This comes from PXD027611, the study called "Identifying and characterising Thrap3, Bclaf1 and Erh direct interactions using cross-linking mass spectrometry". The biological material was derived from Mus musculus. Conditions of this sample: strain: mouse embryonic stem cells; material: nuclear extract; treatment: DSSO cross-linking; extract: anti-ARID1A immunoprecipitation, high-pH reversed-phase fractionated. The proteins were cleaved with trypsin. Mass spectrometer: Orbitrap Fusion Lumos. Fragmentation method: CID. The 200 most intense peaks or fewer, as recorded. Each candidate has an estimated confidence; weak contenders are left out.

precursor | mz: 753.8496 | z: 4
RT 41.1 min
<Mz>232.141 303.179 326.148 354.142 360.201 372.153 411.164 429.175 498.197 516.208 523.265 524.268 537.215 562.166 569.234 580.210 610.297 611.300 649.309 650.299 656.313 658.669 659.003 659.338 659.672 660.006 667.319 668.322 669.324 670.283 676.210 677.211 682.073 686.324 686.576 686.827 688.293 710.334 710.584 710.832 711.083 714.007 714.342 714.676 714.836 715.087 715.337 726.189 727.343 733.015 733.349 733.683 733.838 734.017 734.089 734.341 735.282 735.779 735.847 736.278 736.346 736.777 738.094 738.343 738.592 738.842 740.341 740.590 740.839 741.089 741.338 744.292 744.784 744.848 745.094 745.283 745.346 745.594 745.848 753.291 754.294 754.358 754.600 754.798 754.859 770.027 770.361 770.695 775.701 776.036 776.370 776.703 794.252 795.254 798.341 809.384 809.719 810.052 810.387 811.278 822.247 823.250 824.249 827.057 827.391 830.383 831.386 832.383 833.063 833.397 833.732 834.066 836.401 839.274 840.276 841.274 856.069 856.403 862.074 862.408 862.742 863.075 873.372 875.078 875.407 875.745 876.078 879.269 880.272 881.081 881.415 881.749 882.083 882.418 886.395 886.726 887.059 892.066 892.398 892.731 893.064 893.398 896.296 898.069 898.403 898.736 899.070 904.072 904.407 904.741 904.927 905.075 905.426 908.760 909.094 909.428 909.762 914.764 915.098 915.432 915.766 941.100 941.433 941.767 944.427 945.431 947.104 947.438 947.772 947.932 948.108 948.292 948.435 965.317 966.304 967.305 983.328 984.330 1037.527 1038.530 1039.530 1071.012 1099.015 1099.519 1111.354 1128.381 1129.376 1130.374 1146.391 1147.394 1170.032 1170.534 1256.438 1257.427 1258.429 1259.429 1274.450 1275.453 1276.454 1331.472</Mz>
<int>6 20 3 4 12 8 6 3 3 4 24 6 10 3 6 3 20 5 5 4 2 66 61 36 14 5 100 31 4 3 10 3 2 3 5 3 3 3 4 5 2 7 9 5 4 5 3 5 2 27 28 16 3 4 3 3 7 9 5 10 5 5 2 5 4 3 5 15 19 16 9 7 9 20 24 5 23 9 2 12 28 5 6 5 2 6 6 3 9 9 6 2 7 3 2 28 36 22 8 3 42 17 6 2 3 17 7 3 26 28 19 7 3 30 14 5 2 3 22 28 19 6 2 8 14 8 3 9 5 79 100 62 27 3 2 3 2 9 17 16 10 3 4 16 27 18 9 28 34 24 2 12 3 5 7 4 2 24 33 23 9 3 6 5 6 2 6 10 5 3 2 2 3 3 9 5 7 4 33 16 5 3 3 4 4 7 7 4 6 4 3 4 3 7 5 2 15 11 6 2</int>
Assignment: (+27.99)-QNTGSATQGPAYHGVNRTDEMLHTDQR
Match confidence: 35%
Precursor neutral mass: 3011.369 Da
Peak identities:
ion	m/z
y2 +QR	303.179
y5 +HTD	656.313
y14++	836.401
y15++ +H	904.927
y18+++ +PAY	714.007
y19++ +G	1099.015
y19+++	733.015
y20+++ +Q	775.701
y21+++ +T	809.384
y22+++ +A	833.063
y23+++ +S	862.074
y24+++ +G	881.081
y25+++ +T	914.764
y25++++	686.324
y26++++ +N	714.836
b3 +(+27.99)-QNT	372.153
b4 +G	429.175
b5 +S	516.208
b7 +AT	688.293
b9 +QG	873.372
b25+++	904.072
b3-H2O	354.142
b4-H2O	411.164
b5-H2O	498.197
b6-H2O	569.234
b7-H2O	670.283
b8-H2O	798.341
b15-H2O++	740.341
b17-H2O++	875.407
b22-H2O++	1170.032
y25++++ 13C	686.576
y25++++ 13C2	686.827
y18+++ 13C	714.342
y18+++ 13C2	714.676
y26++++ 13C	715.087
y26++++ 13C2	715.337
y19+++ 13C	733.349
y19+++ 13C2	733.683
y19+++ 13C3	734.017
y20+++ 13C	776.036
y20+++ 13C2	776.370
y20+++ 13C3	776.703
y21+++ 13C	809.719
y21+++ 13C2	810.052
y21+++ 13C3	810.387
y22+++ 13C	833.397
y22+++ 13C2	833.732
y22+++ 13C3	834.066
y23+++ 13C	862.408
y23+++ 13C2	862.742
y23+++ 13C3	863.075
y24+++ 13C	881.415
y24+++ 13C2	881.749
y24+++ 13C3	882.083
b25+++ 13C	904.407
b25+++ 13C2	904.741
b25+++ 13C3	905.075
y15++ 13C	905.426
y25+++ 13C	915.098
y25+++ 13C2	915.432
y25+++ 13C3	915.766
y19++ 13C	1099.519
b22-H2O++ 13C	1170.534